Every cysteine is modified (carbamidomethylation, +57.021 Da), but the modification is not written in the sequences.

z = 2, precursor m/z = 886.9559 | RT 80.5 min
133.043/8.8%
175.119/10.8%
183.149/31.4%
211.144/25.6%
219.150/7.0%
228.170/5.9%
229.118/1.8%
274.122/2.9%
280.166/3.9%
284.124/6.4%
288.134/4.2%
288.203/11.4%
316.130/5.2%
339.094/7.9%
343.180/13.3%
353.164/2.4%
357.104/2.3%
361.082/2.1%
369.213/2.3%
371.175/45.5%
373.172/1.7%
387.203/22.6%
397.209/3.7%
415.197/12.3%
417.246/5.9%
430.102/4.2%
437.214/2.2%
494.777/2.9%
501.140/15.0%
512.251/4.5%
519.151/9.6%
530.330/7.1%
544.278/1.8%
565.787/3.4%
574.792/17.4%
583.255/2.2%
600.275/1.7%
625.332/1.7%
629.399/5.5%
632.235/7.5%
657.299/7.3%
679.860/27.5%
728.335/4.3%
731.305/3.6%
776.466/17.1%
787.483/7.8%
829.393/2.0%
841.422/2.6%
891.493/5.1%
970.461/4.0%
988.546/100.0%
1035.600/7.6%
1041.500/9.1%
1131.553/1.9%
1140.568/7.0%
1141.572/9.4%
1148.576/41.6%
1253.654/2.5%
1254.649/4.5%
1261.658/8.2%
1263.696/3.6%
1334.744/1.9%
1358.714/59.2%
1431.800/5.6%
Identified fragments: y1 = 175.12, y2 = 288.20, y3 = 417.25, y4 = 530.33, y5 = 629.40, y6 = 776.47, y7 = 891.49, y8 = 988.55, y8^2+ = 494.78, y9 = 1148.58, y9^2+ = 574.79, y10 = 1261.66, y11 = 1358.71, y11^2+ = 679.86, b3 = 316.13, b4 = 415.20, b5 = 512.25, b6 = 625.33, y9-17 = 1131.55, y9-18^2+ = 565.79, a3 = 288.13, a4 = 387.20, internal PL-28 = 183.15, internal PL = 211.14, internal LC = 274.12, internal PLC = 371.18, internal PLCPD = 583.26, immonium C(cam) = 133.04
Peptide: [-17.0265]-QGFVPLCPDFVIELR (prob. 99%)
PTMs: cyclisation to pyroglutamate on the N-terminus; Formula: C83H125N19O22S; Mass error: +0.3 ppm; Intensity explained: 73%; Source protein: Sll0740 protein (sll0740, Q55992); Protein's organism: Synechocystis sp.; Neutral mass: 1771.897 Da

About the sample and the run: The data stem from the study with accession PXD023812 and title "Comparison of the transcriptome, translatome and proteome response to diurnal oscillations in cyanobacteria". The sample was sourced from Synechocystis sp. PCC 6803 substr. GT-I. Recorded for this sample: strain: PCC 6803 substrain GT-I; material: cells; medium: BG-11; setting: turbidostat photobioreactor, artificial day-night light regime, 7% CO2. The protein sample was treated with trypsin for digestion. Spectra from Q Exactive HF, fragmentation method HCD.